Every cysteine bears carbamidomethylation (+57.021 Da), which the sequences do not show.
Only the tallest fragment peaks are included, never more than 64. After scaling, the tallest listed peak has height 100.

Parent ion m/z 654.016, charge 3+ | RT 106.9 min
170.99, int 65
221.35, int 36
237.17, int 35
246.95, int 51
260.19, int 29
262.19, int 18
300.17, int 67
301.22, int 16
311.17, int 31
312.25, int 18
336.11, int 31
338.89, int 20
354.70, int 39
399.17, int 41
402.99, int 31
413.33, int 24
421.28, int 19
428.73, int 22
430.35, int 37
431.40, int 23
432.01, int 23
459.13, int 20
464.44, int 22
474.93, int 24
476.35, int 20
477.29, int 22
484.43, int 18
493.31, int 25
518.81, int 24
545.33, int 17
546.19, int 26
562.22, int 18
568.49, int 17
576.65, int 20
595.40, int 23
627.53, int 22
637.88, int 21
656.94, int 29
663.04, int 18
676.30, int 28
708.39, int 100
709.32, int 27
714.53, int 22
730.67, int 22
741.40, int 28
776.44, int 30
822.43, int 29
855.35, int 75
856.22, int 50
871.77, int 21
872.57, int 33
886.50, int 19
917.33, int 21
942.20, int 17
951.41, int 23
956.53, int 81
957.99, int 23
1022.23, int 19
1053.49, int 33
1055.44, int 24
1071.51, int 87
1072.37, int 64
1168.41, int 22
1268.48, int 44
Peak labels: y2 (260.19) | y4 (430.35) | y5 (545.33) | y6 (708.39) | y6(2+) (354.70) | y7 (855.35) | y8 (956.53) | y9 (1071.51) | b2 (170.99) | b3 (300.17) | b4 (413.33) | b7 (776.44) | y15-H2O(2+) (886.50) | y6 iso1 (709.32) | y7 iso1 (856.22) | y9 iso1 (1072.37)
Best match: IGELVYTIDTFYDGLIK
How sure: 99%
Modifications: none
Bonds covered: 11 of 16
Residues whose order the peaks leave open: I1-G2, V5-T7, G14-L15, I16-K17

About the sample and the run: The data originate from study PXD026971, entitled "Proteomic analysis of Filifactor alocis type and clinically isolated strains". Material from Filifactor alocis was analysed. Experimental condition: material: cells; medium: fastidious anaerobe agar; time: 3 days; extract: tryptic digest (PreOmics iST). Digestion of the proteins employed trypsin. Instrument: Orbitrap Fusion, HCD. Fragment m/z values are accurate only to about 0.5.